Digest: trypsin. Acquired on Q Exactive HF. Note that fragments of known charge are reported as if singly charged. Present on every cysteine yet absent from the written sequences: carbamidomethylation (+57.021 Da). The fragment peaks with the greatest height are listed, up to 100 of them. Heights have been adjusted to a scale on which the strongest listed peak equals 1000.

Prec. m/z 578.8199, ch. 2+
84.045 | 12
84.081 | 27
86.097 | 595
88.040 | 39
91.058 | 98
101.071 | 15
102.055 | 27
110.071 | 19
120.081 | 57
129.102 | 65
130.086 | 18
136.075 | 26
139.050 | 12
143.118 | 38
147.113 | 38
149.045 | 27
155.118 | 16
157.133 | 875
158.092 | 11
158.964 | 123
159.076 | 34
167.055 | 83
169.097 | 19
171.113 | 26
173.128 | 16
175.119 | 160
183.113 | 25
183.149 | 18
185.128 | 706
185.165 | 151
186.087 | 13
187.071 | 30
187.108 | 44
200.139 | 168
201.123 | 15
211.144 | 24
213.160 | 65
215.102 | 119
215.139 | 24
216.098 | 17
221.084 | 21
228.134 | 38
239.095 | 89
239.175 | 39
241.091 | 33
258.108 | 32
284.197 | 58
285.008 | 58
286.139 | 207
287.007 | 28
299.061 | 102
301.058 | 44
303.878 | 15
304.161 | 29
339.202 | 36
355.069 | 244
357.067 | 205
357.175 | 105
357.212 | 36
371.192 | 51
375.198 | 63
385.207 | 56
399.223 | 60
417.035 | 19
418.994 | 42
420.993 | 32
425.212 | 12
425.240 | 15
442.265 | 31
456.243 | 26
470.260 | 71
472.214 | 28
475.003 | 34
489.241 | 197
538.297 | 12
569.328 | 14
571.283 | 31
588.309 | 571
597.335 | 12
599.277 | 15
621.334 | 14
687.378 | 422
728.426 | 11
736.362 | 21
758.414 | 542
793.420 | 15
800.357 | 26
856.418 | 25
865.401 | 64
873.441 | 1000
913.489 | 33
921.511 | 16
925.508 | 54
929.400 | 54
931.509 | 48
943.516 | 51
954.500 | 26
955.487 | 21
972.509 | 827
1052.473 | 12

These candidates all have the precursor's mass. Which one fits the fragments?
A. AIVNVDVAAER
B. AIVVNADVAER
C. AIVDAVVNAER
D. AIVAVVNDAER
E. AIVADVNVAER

C. For the b and y ions, the match counts are 7 for A, 7 for B, 14 for C, 7 for D and 11 for E.

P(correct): 99%
Ion assignments:
| m/z | ion |
|---|---|
| 873.441 | y8 |
| 157.133 | a2 |
| 972.509 | y9 |
| 185.128 | b2 |
| 86.097 | imm(L/I) |
| 588.309 | y5 |
| 758.414 | y7 |
| 687.378 | y6 |
| 286.139 | int(VDA) |
| 489.241 | y4 |
| 175.119 | y1 |
| 185.165 | int(IV-CO) |
| 215.102 | int(VD) |
| 470.260 | b5 |
| 213.160 | int(IV) |
| 375.198 | y3 |
| 399.223 | b4 |
| 284.197 | b3 |
| 385.207 | int(VDAV) |
| 187.108 | int(VD-CO) |
| 88.040 | imm(D) |
| 143.118 | int(AV-CO) |
| 159.076 | int(DA-CO) |
| 571.283 | y5-NH3 |
| 442.265 | a5 |
| 187.071 | int(DA) |
| 304.161 | y2 |
| 472.214 | y4-NH3 |
| 102.055 | imm(E) |
| 954.500 | y9-H2O |
| 171.113 | int(AV) |
| 856.418 | y8-NH3 |
| 955.487 | y9-NH3 |
| 569.328 | b6 |
| 186.087 | int(NA) |
| 84.045 | imm(E-H2O) |
| 158.092 | y1-NH3 |